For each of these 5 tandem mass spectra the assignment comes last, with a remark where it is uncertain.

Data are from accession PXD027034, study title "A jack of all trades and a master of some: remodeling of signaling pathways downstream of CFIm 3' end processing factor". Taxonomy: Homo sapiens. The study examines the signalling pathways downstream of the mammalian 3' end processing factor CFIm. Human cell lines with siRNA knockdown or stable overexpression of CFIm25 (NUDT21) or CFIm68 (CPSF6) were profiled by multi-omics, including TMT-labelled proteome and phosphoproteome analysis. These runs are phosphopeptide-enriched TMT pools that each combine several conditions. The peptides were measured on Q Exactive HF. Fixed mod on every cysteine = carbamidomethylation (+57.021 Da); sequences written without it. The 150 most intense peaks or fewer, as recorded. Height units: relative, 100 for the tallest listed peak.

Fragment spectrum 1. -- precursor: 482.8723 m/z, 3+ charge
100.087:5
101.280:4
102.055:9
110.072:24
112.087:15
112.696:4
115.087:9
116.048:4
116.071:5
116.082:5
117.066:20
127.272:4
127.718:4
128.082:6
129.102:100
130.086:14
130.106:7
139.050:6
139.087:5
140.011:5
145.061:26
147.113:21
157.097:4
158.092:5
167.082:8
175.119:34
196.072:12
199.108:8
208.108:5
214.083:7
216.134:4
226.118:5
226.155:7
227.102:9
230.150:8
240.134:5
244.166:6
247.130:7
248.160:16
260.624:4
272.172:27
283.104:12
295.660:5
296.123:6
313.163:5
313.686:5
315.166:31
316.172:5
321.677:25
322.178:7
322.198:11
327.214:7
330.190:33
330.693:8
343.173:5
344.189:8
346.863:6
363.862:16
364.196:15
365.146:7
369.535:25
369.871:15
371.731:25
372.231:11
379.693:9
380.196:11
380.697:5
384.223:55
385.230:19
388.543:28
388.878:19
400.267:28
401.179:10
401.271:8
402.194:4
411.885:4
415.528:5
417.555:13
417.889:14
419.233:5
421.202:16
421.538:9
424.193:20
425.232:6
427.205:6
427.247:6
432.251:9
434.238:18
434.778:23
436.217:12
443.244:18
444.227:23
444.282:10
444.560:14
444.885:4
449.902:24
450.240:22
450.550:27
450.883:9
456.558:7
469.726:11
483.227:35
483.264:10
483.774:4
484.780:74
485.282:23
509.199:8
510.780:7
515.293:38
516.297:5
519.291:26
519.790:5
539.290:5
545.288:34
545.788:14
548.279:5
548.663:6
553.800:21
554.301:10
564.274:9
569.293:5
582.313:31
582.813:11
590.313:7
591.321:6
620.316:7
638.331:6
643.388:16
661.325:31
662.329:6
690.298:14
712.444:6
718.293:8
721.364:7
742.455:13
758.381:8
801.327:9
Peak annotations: y(1) 175.119, y(2) 272.172, y(3) 400.267, y(4) 515.293, y(5) 643.388, y(5)++ 322.198, y(6) 742.455, y(6)++ 371.731, y(8)++ 484.780, b(2) 145.061, y(1)-NH3 158.092, y(5)-NH3++ 313.686, y(7)-H2O++ 427.247, y(9)-H3PO4++ 519.291, b(3)-H3PO4 214.083, a(2) 117.066, internal-PEVKD 569.293, Imm-E 102.055, Imm-R-NH3 112.087, y(6)++ isotope 372.231, y(3) isotope 401.271, y(8)++ isotope 485.282, y(4) isotope 516.297, y(9)-H3PO4++ isotope 519.790
Rank 1: SGS[Phospho]S[Phospho]PEVKDKPR
Match probability: 0.80
Other candidates: S[Phospho]GSS[Phospho]PEVKDKPR, probability 0.20
Measured neutral mass: 1445.595 Da

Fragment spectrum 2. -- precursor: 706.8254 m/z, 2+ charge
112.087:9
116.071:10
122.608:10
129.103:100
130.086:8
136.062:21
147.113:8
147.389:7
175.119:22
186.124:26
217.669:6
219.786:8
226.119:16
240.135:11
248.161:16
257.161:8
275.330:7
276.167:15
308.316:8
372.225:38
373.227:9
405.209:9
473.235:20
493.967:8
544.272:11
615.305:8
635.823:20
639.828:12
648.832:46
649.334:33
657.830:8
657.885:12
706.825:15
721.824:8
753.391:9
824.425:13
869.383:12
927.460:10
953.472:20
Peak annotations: -
Rank 1: unassigned
Measured neutral mass: 1411.636 Da

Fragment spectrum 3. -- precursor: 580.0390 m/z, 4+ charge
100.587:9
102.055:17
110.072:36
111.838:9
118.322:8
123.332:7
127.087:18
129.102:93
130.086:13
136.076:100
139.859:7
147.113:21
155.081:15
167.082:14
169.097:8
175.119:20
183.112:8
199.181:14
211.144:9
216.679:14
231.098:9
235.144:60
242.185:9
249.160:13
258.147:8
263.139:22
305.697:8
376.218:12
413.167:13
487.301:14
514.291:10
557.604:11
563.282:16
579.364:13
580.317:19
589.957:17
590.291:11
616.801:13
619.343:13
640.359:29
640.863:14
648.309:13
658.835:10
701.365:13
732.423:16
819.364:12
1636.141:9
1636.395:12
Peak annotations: -
Rank 1: no confident match
Measured neutral mass: 2316.127 Da

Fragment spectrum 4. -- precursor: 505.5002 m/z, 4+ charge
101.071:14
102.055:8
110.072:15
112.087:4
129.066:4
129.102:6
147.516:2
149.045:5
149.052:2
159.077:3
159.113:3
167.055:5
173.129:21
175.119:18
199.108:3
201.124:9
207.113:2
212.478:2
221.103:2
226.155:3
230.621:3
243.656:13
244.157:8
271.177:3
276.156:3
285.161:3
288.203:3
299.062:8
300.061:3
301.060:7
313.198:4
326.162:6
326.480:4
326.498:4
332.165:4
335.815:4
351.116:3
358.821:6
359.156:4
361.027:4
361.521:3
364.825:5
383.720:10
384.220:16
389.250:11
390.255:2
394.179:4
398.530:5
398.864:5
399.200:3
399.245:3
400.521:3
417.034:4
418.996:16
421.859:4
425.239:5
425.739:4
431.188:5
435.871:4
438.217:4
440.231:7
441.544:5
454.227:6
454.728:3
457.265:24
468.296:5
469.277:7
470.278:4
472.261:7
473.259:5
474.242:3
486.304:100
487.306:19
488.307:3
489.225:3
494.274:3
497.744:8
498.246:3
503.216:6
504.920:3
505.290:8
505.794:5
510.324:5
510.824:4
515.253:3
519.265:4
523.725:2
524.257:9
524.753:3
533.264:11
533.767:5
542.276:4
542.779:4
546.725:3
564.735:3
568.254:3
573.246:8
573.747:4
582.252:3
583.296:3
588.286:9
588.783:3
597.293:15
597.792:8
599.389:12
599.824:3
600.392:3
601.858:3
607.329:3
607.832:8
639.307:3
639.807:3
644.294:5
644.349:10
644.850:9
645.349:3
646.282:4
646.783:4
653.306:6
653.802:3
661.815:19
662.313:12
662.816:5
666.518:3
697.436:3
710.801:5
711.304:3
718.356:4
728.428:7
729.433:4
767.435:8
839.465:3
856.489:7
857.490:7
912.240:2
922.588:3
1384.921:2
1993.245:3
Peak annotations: y(1) 175.119, y(2) 288.203, y(3) 389.250, y(4) 486.304, y(4)++ 243.656, y(5) 599.389, y(6) 728.428, y(7) 856.489, b(3) 399.245, b(6) 644.349, b(9)++ 503.216, b(9)+++ 335.815, b(10)+++ 364.825, b(11)++ 582.252, b(12)++ 646.282, b(12)+++ 431.188, b(13)++ 710.801, y(2)-NH3 271.177, y(4)-H2O 468.296, y(4)-NH3 469.277, y(7)-NH3 839.465, b(5)-H2O++ 285.161, b(9)-H3PO4++ 454.227, b(10)-H3PO4++ 497.744, b(11)-H3PO4++ 533.264, b(11)-H2O++ 573.246, b(12)-H3PO4++ 597.293, b(13)-H3PO4++ 661.815, b(14)-H3PO4++ 718.356, internal-TG 159.077, internal-PT 199.108, Imm-Q 101.071, Imm-E 102.055, Imm-H 110.072, Imm-R-NH3 112.087, y(4)++ isotope 244.157, y(3) isotope 390.255, b(9)-H3PO4++ isotope 454.728, y(4)-NH3 isotope 470.278, y(4) isotope 487.306, y(4) 2nd isotope 488.307, b(10)-H3PO4++ isotope 498.246, b(11)-H3PO4++ isotope 533.767, b(11)-H2O++ isotope 573.747, b(12)-H3PO4++ isotope 597.792, y(5) isotope 600.392, b(6) isotope 645.349, b(12)++ isotope 646.783, b(13)-H3PO4++ isotope 662.313, b(13)-H3PO4++ 2nd isotope 662.816, b(13)++ isotope 711.304, y(6) isotope 729.433, y(7) isotope 857.490
Rank 1: RKNSTGS[Phospho]GHSAQELPTIR
Match probability: 0.60
Other candidates: RKNS[Phospho]TGSGHSAQELPTIR, probability 0.20; RKNST[Phospho]GSGHSAQELPTIR, probability 0.15
Measured neutral mass: 2017.972 Da

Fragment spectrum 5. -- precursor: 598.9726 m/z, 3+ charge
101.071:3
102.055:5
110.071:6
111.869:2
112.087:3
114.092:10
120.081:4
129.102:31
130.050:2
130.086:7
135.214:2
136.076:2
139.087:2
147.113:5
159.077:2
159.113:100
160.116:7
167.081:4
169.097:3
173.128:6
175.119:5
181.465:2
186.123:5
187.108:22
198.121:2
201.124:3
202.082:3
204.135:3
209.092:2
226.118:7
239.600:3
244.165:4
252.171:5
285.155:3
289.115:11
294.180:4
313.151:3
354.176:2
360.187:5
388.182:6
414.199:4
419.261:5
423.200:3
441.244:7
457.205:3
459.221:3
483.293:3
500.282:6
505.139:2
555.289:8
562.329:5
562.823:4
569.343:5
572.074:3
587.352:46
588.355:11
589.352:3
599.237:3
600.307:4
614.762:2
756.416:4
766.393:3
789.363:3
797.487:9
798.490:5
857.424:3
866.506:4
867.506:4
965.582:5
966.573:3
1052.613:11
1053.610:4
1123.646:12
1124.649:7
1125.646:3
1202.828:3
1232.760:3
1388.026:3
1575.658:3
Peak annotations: y(1) 147.113, y(4) 419.261, y(6) 587.352, y(6)++ 294.180, y(8) 797.487, b(2) 187.108, y(1)-H2O 129.102, y(1)-NH3 130.086, y(6)-H2O 569.343, y(9)-H3PO4 866.506, y(10)-H3PO4 965.582, y(10)-H3PO4++ 483.293, y(11)-H3PO4 1052.613, y(12)-H3PO4 1123.646, y(12)-H3PO4++ 562.329, b(2)-H2O 169.097, b(5)-H2O 457.205, a(2) 159.113, internal-AS 159.077, internal-SN 202.082, internal-PAG 226.118, internal-NVA 285.155, internal-SSN 289.115, internal-PAGS 313.151, internal-VSSN 388.182, internal-PAGSK 441.244, a(2) isotope 160.116, y(12)-H3PO4++ isotope 562.823, y(6) isotope 588.355, y(6) 2nd isotope 589.352, y(8) isotope 798.490, y(9)-H3PO4 isotope 867.506, y(10)-H3PO4 isotope 966.573, y(11)-H3PO4 isotope 1053.610, y(12)-H3PO4 isotope 1124.649, y(12)-H3PO4 2nd isotope 1125.646
Rank 1: SVSSNVASVS[Phospho]PIPAGSKK
Match probability: 0.99
Other candidates: nothing close
Backbone bonds with an ion: 5 of 17 | Measured neutral mass: 1793.896 Da